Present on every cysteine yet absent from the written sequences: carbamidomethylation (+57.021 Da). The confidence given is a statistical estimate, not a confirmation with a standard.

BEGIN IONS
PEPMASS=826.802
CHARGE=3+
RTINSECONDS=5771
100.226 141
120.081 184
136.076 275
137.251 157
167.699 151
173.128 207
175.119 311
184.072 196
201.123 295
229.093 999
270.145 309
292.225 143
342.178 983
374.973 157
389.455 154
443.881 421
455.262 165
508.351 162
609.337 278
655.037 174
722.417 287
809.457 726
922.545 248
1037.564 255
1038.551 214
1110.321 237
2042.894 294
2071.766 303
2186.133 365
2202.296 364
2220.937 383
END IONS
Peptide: NNLLVSSLSTVSLIDISLASIYR [0.90]
Mods: none
Theoretical neutral mass: 2477.3741 Da
Bond coverage: 9 of 22
Peak assignments: 175.119 y1; 609.337 y5; 722.417 y6; 809.457 y7; 922.545 y8; 1037.564 y9; 229.093 b2; 342.178 b3; 455.262 b4; 173.128 internal SL-CO; 201.123 internal SL; 136.076 imm(Y)

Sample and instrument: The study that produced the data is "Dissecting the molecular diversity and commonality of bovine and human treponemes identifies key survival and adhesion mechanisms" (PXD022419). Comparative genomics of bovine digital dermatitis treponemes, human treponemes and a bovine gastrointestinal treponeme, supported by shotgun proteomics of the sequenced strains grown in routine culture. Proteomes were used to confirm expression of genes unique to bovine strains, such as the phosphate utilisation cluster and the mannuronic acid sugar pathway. Conditions of this sample: material: cell pellet. For digestion, trypsin was used. The instrument in this experiment was Q Exactive.